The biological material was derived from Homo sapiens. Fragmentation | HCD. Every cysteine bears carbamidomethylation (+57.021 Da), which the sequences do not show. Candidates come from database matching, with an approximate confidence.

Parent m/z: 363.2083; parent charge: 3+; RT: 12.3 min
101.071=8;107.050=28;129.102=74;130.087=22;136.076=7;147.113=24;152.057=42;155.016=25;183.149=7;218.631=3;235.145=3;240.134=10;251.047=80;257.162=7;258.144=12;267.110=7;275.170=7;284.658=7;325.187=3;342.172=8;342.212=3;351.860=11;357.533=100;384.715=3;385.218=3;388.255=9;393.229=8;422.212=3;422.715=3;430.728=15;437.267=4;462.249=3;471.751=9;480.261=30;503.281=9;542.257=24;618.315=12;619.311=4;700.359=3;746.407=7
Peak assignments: 147.113: y1 +K | 275.170: y2 +Q | 388.255: y3 +I | 503.281: y4 +D | 618.315: y5 +D | 746.407: y6 +K | 430.728: y7++ +N | 480.261: y8++ +V | 342.212: b3 +KVN | 700.359: b6 +KDD | 129.102: y1-H2O | 130.087: y1-NH3 | 257.162: y2-H2O | 258.144: y2-NH3 | 422.212: y7-NH3++ | 471.751: y8-NH3++ | 325.187: b3-NH3 | 284.658: b5-NH3++ | 342.172: b6-NH3++ | 462.249: b8-H2O++ | 357.533: p-NH3+++ | 101.071: imm. Q | 422.715: y7-NH3++ iso1
Assignment: KVNKDDIQK
Confidence: 99%
Formula: C46H82N14O16
Precursor error: -0.2 ppm
Share of listed intensity explained: 58%
Source protein: Myosin-9 (MYH9, P35579)
Taxon: Homo sapiens
Residues whose order the peaks leave open: none